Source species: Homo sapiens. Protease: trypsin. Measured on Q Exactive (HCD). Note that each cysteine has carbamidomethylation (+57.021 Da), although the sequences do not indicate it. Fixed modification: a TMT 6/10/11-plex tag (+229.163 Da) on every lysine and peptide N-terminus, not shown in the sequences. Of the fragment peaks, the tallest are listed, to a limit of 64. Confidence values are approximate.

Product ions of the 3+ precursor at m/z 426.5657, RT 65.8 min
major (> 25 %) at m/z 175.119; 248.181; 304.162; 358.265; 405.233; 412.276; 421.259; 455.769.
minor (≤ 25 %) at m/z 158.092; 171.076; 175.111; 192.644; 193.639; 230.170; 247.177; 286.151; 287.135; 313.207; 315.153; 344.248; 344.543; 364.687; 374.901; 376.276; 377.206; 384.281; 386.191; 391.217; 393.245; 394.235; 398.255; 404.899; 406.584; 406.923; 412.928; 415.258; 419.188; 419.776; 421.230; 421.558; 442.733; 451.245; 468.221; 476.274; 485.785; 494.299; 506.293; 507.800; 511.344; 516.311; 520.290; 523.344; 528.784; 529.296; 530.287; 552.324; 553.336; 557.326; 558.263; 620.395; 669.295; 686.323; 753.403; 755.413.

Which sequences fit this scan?
- M(ox)VVQRDER	98%

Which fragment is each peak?
y1-NH3 158.092; y1 175.119; tag ion 230.170; y2-H2O 286.151; y2-NH3 287.135; y2 304.162; b1 377.206; p-CH4SO(3+) 405.233; b2-CH4SO 412.276; y3 419.188; y7-NH3(2+) 442.733; y7(2+) 451.245; b2 476.274; b3-CH4SO 511.344; y4-NH3 558.263; y5-NH3 686.323

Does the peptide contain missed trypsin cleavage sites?
n = 1; after R5.

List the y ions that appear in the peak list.
y1, y2, y3 and y7.